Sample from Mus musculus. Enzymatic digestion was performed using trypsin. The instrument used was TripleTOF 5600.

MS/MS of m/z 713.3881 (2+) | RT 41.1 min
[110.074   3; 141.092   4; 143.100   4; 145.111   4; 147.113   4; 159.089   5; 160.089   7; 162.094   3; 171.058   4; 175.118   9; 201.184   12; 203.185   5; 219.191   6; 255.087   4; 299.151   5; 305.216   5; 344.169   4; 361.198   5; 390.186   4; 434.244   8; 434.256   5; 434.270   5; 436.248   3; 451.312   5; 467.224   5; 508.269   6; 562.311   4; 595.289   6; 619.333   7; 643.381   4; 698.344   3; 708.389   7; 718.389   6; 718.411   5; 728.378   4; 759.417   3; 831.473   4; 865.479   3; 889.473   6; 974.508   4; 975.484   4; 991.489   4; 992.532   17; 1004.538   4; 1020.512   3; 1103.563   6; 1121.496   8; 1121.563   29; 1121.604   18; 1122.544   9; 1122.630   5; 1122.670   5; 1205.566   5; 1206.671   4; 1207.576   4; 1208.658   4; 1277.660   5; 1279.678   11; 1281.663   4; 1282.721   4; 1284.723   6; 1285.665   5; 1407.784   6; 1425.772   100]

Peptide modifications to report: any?
Yes. Mods: an iTRAQ 8-plex tag on the N-terminus.

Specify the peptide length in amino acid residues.
Number of residues: 9.

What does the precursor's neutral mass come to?
From (m/z − 1.00728) × 2 we get 1424.762 Da.

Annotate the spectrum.
175.118: y1, 361.198: y2, 508.269: y3, 595.289: y4, 708.389: y5, 992.532: y8, 434.256: b1, 562.311: b2, 619.333: b3, 718.411: b4, 831.473: b5, 344.169: y2-17, 974.508: y8-18, 1425.772: prec

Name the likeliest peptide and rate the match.
1. (+304.21)-EQGVLSFWR - 99%

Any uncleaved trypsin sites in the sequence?
Count: 0.

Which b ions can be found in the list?
b1, b2, b3, b4 and b5.